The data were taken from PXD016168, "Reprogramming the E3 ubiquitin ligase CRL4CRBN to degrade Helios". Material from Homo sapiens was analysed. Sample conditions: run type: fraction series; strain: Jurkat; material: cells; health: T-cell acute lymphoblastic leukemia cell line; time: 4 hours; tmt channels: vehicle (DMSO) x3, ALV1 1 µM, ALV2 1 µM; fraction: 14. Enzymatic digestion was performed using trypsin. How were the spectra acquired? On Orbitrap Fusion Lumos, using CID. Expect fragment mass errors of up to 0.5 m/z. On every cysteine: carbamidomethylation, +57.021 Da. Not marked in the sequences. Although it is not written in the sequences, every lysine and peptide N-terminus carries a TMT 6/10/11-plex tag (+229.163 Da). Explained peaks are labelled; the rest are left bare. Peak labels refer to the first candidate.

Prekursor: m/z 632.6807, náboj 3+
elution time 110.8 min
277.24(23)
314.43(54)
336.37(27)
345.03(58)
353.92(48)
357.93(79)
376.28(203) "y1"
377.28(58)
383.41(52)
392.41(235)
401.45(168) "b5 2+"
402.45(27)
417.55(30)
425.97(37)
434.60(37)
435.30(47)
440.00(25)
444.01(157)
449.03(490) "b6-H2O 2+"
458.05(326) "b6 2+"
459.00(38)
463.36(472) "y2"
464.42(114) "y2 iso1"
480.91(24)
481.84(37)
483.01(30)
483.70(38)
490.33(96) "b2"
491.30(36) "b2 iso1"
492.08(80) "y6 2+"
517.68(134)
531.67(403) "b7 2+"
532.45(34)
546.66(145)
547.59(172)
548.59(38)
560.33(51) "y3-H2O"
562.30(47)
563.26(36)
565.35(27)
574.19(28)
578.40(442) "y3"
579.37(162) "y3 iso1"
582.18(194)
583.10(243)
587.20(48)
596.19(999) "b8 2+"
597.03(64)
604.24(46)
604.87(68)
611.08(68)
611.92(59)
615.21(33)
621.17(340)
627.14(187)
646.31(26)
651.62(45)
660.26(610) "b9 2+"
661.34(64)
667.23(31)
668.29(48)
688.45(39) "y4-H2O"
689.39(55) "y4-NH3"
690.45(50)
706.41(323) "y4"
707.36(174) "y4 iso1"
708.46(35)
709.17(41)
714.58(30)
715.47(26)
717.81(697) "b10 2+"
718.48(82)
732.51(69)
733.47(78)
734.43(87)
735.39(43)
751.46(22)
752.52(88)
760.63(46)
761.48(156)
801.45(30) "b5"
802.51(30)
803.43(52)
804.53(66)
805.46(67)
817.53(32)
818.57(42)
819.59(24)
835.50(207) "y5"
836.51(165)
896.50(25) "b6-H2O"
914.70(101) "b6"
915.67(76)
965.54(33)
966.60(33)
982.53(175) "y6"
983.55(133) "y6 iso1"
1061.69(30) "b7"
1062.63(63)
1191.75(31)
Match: FLHSSIFEQDSK
P(correct): 99%
Modified residues: only the fixed ones | Calculated monoisotopic mass: 1895.0195 Da | Precursor mass error: +0.4 ppm | Bond coverage: 8 of 11 | Protein: Msx2-interacting protein (SPEN, Q96T58) | Location: 1530-1541 | Taxon: Homo sapiens | Neutral mass: 1895.020 Da | Order not fixed by the main ion series: F1-L2, H3-S5